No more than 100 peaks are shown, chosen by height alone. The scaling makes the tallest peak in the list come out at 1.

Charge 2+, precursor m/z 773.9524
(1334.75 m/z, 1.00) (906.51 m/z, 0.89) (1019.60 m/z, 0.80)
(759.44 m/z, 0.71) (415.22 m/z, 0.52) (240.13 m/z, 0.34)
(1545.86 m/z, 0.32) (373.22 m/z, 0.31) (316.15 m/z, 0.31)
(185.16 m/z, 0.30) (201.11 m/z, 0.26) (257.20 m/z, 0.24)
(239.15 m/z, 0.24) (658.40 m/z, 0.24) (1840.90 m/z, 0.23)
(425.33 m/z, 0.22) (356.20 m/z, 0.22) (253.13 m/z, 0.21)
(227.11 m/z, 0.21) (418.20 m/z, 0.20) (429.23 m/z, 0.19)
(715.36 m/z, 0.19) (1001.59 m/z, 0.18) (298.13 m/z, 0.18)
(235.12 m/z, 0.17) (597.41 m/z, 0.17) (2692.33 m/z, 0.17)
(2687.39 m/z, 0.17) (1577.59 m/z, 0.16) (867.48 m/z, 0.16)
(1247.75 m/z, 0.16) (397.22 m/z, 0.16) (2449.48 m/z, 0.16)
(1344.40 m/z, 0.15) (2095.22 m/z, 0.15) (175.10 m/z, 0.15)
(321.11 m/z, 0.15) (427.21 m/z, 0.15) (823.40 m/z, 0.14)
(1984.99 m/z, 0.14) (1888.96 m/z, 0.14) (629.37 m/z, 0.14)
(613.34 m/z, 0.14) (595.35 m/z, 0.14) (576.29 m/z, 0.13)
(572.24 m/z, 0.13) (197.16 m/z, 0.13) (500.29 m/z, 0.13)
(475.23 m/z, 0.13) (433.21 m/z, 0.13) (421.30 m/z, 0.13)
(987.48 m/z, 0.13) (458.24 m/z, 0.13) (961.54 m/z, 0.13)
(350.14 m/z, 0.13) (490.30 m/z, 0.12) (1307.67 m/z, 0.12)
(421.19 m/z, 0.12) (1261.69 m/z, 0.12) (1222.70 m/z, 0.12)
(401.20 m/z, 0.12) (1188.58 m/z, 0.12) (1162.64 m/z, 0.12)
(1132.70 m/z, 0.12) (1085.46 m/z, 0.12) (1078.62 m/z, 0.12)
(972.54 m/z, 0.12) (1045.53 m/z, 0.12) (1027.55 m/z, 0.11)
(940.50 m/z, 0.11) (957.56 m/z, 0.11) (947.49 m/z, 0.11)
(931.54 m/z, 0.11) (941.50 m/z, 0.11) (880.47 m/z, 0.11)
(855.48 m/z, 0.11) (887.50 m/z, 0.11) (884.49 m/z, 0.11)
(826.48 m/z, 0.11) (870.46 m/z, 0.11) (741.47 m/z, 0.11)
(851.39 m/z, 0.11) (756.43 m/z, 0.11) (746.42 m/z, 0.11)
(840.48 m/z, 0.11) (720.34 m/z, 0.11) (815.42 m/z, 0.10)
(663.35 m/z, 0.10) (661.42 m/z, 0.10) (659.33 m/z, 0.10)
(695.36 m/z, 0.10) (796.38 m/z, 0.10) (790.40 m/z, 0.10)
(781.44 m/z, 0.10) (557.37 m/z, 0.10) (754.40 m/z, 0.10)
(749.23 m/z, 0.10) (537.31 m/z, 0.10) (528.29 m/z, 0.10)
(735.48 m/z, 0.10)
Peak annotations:
- 373.22: y3
- 557.37: y5
- 658.40: y6
- 759.44: y7
- 906.51: y8
- 1019.60: y9
- 1132.70: y10
- 1247.75: y11
- 1334.75: y12
- 415.22: b4
- 528.29: b5
- 356.20: y3-NH3
- 1001.59: y9-H2O
- 397.22: b4-H2O
- 972.54: b9-H2O
- 185.16: a2
- 316.15: internal ISD
- 429.23: internal ISDI
Best match: VISDILFTTALPTR
Probability: 99%
Modifications: none; Molecular formula: C71H119N17O21; Monoisotopic mass: 1545.8766 Da; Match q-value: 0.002; Observed mass: 1545.890 Da; Order not shown by the fragments: V1-I2, A10-L11, P12-R14

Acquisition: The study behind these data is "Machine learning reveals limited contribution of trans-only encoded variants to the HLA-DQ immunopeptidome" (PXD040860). The specimen is from Homo sapiens. Experimental condition: run type: fraction series; strain: IHW09043; material: HLA-homozygous B lymphoblastoid cells; medium: RPMI with 15% fetal bovine serum and sodium pyruvate; extract: HLA-DQ-bound peptides (SPVL3 antibody affinity eluate); fraction: RP-HPLC fraction 25. Digestion enzyme: none used. Note that the instrument was TripleTOF 5600.